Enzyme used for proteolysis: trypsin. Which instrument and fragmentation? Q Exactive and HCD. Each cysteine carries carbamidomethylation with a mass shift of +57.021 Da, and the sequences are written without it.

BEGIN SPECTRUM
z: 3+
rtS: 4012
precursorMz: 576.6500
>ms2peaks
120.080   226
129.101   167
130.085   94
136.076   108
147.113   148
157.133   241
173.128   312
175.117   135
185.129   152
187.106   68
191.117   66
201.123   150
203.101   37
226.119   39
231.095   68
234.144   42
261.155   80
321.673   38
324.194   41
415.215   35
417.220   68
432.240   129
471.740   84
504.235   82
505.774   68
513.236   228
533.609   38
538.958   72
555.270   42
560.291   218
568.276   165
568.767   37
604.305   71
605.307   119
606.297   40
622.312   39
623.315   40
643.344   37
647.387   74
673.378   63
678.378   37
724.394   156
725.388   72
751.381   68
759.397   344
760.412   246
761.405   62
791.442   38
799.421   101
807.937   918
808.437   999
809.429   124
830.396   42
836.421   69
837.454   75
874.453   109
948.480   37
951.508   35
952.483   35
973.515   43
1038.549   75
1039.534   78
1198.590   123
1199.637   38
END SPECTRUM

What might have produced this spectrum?
* IPYRPQVNSLQWAR (confidence 99%)

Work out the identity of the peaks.
immonium Y	136.08
y1+	175.12
y3-NH3+	415.22
y3+	432.24
y13+++	538.96
y4+	560.29
y5+	673.38
y12++	759.40
y6+	760.41
y13-NH3++	799.42
y13++	807.94
y13++ iso1	808.44
b7-NH3+	837.45
y7+	874.45
b8-NH3+	951.51
y8+	973.52
b9-NH3+	1038.55